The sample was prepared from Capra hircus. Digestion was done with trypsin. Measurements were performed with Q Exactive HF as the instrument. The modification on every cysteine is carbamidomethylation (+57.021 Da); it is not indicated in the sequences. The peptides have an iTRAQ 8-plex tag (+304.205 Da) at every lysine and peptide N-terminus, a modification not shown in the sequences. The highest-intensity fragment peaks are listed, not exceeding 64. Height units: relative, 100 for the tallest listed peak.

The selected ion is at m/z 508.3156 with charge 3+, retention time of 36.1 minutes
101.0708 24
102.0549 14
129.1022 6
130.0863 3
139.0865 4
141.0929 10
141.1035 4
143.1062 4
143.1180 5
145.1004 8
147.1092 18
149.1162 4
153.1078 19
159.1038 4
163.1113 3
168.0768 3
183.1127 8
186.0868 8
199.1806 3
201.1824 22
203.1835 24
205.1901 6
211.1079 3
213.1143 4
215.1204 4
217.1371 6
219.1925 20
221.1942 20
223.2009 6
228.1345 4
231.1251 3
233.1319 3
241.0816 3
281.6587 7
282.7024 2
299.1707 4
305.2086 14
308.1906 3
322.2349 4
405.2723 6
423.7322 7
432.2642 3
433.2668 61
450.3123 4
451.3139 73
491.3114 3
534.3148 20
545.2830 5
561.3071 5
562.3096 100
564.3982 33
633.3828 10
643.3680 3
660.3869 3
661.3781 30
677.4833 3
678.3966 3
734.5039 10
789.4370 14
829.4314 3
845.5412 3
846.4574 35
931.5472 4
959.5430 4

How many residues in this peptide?
Residues: 8.

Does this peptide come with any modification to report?
No, nothing to report.

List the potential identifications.
* QEVQGLIK 0.99

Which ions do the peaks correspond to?
451.3139,y1 +K
564.3982,y2 +I
282.7024,y2^2
677.4833,y3 +L
734.5039,y4 +G
433.2668,b1 +Q
562.3096,b2 +E
661.3781,b3 +V
789.4370,b4 +Q
846.4574,b5 +G
959.5430,b6 +L
845.5412,y5-17
545.2830,b2-17
643.3680,b3-18
829.4314,b5-17
405.2723,a1
534.3148,a2
633.3828,a3
931.5472,a6
186.0868,internal-QG
228.1345,internal-VQ
299.1707,internal-QGL
101.0708,Imm-Q
102.0549,Imm-E
305.2086,tag ion

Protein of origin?
Dihydropyrimidinase like 3 (DPYSL3, A0A452F4M6), residues 264 to 271; it is shared, with other genes numbering 4.

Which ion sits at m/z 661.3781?
At m/z 661.3781 the ion is b3, which denotes the first 3 residues (QEV), charge 1+.

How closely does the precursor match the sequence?
The calculated value is m/z 508.3186, and the resulting error is -5.9 ppm.